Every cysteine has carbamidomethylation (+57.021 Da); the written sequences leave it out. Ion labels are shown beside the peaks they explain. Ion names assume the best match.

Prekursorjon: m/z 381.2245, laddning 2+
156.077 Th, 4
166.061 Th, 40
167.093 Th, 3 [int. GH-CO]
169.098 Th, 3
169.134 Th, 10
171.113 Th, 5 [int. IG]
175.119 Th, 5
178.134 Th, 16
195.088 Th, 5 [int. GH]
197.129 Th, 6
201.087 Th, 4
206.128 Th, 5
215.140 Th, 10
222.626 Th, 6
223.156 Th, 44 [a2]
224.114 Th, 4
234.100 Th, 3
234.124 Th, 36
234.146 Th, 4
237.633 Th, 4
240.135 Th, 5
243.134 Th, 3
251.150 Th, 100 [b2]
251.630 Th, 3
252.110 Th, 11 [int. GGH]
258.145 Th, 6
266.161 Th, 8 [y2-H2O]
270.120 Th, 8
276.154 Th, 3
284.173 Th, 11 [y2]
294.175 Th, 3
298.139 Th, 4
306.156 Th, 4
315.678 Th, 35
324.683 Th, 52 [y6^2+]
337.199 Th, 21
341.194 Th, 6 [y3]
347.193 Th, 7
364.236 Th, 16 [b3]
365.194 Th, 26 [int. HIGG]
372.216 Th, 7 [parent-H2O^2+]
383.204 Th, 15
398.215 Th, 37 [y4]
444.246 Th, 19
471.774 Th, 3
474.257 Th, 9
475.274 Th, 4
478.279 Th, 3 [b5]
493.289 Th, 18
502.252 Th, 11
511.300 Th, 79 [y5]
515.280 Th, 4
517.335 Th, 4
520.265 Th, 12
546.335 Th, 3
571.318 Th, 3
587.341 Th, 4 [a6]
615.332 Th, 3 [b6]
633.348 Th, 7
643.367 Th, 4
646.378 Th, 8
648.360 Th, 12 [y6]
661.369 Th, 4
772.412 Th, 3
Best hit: LHIGGHK
Match confidence: firm, 99%
Precursor error: +0.1 ppm
Bond coverage: 6 of 6
Measured neutral mass: 760.434 Da
Order not fixed by the main ion series: none

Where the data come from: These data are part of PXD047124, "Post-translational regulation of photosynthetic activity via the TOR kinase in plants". The material is from Nicotiana benthamiana. Recorded for this sample: material: leaf; treatment: vehicle (DMSO). Enzymatic digestion was performed using trypsin. Which instrument and fragmentation? Q Exactive and HCD.